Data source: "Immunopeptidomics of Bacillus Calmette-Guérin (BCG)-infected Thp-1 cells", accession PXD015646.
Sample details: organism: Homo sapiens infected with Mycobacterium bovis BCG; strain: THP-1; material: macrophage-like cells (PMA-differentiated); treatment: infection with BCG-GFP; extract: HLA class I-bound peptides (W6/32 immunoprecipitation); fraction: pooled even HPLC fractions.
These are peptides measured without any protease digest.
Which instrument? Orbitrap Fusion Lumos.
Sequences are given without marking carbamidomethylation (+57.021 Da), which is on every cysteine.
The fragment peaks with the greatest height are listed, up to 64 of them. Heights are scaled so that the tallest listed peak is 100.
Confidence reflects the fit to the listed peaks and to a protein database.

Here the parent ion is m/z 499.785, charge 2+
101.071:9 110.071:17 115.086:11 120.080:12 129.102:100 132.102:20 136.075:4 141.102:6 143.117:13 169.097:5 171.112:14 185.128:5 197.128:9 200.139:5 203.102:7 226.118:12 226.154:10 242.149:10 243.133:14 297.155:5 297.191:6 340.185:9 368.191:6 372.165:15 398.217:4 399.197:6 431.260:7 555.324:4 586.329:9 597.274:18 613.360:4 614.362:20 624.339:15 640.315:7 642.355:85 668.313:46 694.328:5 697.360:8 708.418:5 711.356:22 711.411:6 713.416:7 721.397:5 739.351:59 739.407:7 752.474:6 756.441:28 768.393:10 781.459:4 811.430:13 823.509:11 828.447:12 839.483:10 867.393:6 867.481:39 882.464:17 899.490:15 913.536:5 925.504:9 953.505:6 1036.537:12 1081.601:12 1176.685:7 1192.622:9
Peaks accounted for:
132.10,y1 +L
828.45,y7
899.49,y8 +A
171.11,b2 +VA
555.32,b5 +VRE
642.36,b6 +S
739.41,b7 +P
242.15,y2-H2O
243.13,y2-NH3
340.19,y3-NH3
811.43,y7-NH3
882.46,y8-NH3
624.34,b6-H2O
721.40,b7-H2O
143.12,a2
614.36,a6
711.41,a7
101.07,immonium Q
Best candidate: VAVRESPQL, 99%
Mods: none | Share of listed intensity explained: 32% | Protein: Nuclear pore complex protein Nup205 (NUP205, Q92621) | Protein positions: 1051-1059 | Measured neutral mass: 997.555 Da | Stretches of unproven order: V3-E5